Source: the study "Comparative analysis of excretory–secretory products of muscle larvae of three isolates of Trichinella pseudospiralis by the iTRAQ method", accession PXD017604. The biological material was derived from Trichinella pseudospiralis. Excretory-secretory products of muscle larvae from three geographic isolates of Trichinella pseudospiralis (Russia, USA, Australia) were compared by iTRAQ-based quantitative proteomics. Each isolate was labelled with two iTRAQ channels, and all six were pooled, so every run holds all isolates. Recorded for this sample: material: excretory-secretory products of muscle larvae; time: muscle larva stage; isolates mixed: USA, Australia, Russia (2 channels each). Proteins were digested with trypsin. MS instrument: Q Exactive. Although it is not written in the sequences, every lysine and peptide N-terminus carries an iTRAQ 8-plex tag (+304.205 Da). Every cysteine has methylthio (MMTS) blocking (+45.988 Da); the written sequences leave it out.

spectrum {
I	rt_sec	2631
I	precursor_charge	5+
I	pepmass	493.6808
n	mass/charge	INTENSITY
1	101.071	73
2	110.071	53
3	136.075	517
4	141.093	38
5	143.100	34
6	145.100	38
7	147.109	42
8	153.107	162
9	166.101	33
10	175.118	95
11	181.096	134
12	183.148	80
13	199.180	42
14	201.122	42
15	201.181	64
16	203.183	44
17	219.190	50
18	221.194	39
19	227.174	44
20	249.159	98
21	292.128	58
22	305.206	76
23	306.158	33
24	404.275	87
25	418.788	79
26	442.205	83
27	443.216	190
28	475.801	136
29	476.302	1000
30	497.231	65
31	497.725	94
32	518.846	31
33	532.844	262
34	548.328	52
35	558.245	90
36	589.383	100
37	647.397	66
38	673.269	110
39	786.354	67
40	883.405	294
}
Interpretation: VKDIILYQPIDDHMR
Chance of being right: 99%
Elemental formula: C97[13C]14H182N28[15N]2O30S
Error: -3.8 ppm
Explained intensity: 74%
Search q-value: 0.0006
Assigned peaks: 476.302: b3²⁺, 136.075: Y immonium, 883.405: y7, 532.844: b4²⁺, 443.216: y3, 673.269: y5, 589.383: b5²⁺, 175.118: y1, 497.725: y8-NH3²⁺, 558.245: y4, 404.275: b1, 442.205: y7²⁺, 418.788: b2²⁺, 101.071: Q immonium, 786.354: y6, 497.231: y8-H2O²⁺, 292.128: int(YQ), 110.071: H immonium, 548.328: int(KD), 227.174: int(II), 199.180: int(II-CO), 306.158: y2